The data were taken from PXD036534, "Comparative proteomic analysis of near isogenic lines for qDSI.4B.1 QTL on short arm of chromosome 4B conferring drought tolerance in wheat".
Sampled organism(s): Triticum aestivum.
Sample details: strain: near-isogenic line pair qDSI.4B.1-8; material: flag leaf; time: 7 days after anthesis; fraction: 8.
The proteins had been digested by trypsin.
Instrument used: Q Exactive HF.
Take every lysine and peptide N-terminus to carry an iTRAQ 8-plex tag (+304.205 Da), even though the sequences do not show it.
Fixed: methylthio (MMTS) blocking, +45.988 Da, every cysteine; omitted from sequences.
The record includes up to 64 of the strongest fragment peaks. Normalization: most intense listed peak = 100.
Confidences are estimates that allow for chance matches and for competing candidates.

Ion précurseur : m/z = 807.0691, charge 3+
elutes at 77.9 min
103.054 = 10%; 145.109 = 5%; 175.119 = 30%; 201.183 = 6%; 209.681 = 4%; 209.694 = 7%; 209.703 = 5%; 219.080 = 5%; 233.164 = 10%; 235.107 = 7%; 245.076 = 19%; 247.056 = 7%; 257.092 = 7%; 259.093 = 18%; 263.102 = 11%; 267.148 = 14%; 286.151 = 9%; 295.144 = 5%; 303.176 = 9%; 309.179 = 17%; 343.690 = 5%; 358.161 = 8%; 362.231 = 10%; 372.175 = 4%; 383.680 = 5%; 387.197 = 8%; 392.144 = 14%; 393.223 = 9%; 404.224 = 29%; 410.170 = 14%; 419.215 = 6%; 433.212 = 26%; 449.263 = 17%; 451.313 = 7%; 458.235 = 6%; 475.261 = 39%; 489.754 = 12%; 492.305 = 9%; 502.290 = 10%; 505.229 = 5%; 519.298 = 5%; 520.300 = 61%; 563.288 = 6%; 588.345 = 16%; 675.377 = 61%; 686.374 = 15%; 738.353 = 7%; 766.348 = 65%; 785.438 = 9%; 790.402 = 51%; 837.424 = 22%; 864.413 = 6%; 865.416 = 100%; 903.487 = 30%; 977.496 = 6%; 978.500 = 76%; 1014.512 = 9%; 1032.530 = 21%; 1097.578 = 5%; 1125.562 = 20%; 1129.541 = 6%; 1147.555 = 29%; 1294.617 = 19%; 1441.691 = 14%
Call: GSAPCVLFFDELDSIATQR
Certainty: 99%
Monoisotopic mass: 2418.1866 Da | Cleavages seen: 17 of 18 | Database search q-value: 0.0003 | Measured neutral mass: 2418.185 Da | Order taken from the database: P4-C5
Fragment assignments: y1 (175.12), y2 (303.18), y3 (404.22), y4 (475.26), y5 (588.35), y6 (675.38), y7 (790.40), y8 (903.49), y9 (1032.53), y10 (1147.56), y11 (1294.62), y12 (1441.69), b1 (362.23), b2 (449.26), b3 (520.30), b5 (766.35), b6 (865.42), b7 (978.50), b8 (1125.56), y2-NH3 (286.15), y3-NH3 (387.20), y4-NH3 (458.24), y9-H2O (1014.51), y10-H2O (1129.54), b3-H2O (502.29), a3 (492.31), a5 (738.35), a6 (837.42), a8 (1097.58), internal FD-CO (235.11), internal DE (245.08), internal PC (247.06), internal FD (263.10), internal FF-CO (267.15), internal FF (295.14), internal DEL (358.16), internal FDE (392.14), internal FFD (410.17), internal FDEL (505.23)